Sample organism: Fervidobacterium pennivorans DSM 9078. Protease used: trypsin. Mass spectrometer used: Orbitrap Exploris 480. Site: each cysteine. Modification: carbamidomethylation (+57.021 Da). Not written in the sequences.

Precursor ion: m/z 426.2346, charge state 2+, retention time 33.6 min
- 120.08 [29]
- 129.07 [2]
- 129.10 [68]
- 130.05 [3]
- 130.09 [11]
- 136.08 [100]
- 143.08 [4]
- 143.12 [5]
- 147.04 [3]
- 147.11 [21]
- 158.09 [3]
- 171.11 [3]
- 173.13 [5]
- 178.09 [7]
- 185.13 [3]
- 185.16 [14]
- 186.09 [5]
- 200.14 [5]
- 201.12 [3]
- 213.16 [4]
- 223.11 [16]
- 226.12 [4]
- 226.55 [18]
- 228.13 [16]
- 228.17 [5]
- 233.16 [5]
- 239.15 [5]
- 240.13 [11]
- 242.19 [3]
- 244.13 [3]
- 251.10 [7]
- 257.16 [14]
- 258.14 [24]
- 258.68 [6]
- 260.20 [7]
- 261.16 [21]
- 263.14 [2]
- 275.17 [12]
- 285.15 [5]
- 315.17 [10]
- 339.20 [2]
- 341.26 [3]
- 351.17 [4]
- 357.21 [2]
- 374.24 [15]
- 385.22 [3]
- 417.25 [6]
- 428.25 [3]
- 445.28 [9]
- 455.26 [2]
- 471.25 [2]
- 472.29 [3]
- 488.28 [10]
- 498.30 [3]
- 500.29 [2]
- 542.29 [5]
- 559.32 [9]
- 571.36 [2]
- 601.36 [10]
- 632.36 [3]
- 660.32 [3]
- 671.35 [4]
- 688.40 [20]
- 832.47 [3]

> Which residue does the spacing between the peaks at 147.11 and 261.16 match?
Gap 114.05: asparagine (N), residue mass 114.04.

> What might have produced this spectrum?
YSININK - 0.99

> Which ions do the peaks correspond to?
- 147.11: y1
- 261.16: y2
- 374.24: y3
- 488.28: y4
- 601.36: y5
- 688.40: y6
- 251.10: b2
- 129.10: y1-H2O
- 130.09: y1-NH3
- 244.13: y2-NH3
- 357.21: y3-NH3
- 471.25: y4-NH3
- 223.11: a2
- 315.17: int SIN
- 428.25: int SINI
- 455.26: int ININ
- 136.08: Y immonium

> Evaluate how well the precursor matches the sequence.
theoretical_mz=426.2347; error=-0.3 ppm.

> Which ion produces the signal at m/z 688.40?
m/z 688.40 is identified as y6, representing the last 6 residues (SININK), charge 1+.

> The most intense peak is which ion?
Ion: Y immonium. m/z: 136.08. Corresponds to the immonium ion of tyrosine.